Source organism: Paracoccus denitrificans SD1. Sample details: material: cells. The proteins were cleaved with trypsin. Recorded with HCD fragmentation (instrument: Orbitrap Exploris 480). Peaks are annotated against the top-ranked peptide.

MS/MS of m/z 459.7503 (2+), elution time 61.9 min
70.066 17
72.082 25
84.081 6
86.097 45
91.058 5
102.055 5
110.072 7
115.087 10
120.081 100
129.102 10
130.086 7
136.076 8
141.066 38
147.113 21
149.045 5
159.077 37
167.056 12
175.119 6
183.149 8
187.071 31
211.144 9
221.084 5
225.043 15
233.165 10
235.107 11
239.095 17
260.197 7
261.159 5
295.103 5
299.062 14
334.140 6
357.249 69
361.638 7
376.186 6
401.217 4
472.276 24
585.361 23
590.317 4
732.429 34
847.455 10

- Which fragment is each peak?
  147.113 y1, 260.197 y2, 357.249 y3, 472.276 y4, 585.361 y5, 732.429 y6, 847.455 y7, 187.071 b2, 334.140 b3, 129.102 y1-H2O, 130.086 y1-NH3, 159.077 a2, 183.149 PL-CO internal, 211.144 PL internal, 233.165 FL-CO internal, 261.159 FL internal, 376.186 DFL internal, 70.066 immonium P, 84.081 immonium K-NH3, 86.097 immonium L/I, 120.081 immonium F

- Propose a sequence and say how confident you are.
  ADFLDPLK [high]

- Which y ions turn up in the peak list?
  y1, y2, y3, y4, y5, y6 and y7.

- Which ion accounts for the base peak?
  That peak, m/z 120.081, is immonium F: the immonium ion of phenylalanine.

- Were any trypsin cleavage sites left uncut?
  No.